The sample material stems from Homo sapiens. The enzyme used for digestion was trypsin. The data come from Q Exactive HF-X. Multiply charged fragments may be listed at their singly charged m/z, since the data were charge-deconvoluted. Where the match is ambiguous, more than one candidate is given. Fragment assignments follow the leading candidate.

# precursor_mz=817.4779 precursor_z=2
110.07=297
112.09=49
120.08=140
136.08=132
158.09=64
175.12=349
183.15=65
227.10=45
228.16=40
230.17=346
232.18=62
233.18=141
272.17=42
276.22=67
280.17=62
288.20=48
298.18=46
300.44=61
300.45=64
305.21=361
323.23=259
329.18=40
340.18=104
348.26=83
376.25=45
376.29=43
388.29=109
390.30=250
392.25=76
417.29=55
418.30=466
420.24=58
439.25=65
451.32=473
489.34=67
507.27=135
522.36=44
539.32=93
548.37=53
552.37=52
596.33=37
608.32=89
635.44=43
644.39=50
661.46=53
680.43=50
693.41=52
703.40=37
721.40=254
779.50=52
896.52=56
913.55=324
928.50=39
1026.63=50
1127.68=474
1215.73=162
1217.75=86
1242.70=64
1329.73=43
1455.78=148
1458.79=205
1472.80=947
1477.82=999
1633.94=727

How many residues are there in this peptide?
Its length is 12 residues.

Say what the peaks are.
1633.94 (prec), 1127.68 (y10), 305.21 (whole tag), 175.12 (y1), 913.55 (y8), 721.40 (b4), 507.27 (b2), 539.32 (int(PISLQ)), 608.32 (b3), 392.25 (b1), 1242.70 (y11), 158.09 (y1-NH3), 280.17 (int(PIS-H2O)), 896.52 (y8-NH3), 693.41 (a4), 1026.63 (y9), 112.09 (imm(R-NH3)), 288.20 (y2), 298.18 (int(PIS)), 1329.73 (b10-NH3), 329.18 (int(SLQ)), 703.40 (y6)

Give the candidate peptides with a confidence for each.
[TMTpro]-SN[Deamidated]TLPISLQSIR
Assignment confidence: 0.99
Close rivals: n/a

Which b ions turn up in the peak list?
b1, b2, b3 and b4.

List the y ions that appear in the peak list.
y1, y2, y6, y8, y9, y10 and y11.